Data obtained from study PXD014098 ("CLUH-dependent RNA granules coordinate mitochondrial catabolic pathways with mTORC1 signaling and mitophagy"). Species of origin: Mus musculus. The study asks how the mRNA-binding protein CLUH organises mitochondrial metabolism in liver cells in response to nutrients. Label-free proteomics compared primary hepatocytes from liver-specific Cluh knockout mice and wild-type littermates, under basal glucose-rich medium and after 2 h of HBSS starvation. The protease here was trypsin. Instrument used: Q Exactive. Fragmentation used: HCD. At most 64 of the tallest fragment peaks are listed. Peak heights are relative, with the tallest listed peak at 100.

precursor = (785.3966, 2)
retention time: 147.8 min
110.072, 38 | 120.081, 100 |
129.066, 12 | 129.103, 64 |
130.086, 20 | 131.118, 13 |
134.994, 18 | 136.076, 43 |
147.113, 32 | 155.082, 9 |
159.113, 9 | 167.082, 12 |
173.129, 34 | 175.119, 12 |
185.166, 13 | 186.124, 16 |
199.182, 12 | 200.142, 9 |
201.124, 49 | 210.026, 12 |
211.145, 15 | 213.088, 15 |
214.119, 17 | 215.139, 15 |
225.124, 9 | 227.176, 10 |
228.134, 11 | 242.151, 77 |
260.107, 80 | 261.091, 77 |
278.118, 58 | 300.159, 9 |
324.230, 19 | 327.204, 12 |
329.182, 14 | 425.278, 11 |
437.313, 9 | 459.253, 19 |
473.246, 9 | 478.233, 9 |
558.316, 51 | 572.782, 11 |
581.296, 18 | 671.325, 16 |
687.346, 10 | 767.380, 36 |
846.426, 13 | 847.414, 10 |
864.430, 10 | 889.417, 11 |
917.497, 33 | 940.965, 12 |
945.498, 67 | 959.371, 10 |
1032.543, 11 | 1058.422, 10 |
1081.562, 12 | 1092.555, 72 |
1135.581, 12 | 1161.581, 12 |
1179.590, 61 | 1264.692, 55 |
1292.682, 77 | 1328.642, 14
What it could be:
#1 LQNRYGNVFSLQM | 99%
Precursor mass error: +1.1 ppm | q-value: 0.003 | Organism: Mus musculus | Precursor neutral mass: 1568.779 Da
Fragment matches:
120.08,imm F
260.11,y2-H2O
1292.68,b11
242.15,b2
261.09,y2-NH3
1092.56,b9
945.50,b8
1179.59,b10
278.12,y2
201.12,internal SL
136.08,imm Y
173.13,internal SL-CO
917.50,a8
581.30,b10-H2O 2+
214.12,internal NV
186.12,internal NV-CO
1328.64,y11
329.18,internal SLQ
846.43,b7
1161.58,b10-H2O
473.25,b8 2+
478.23,y4
225.12,b2-NH3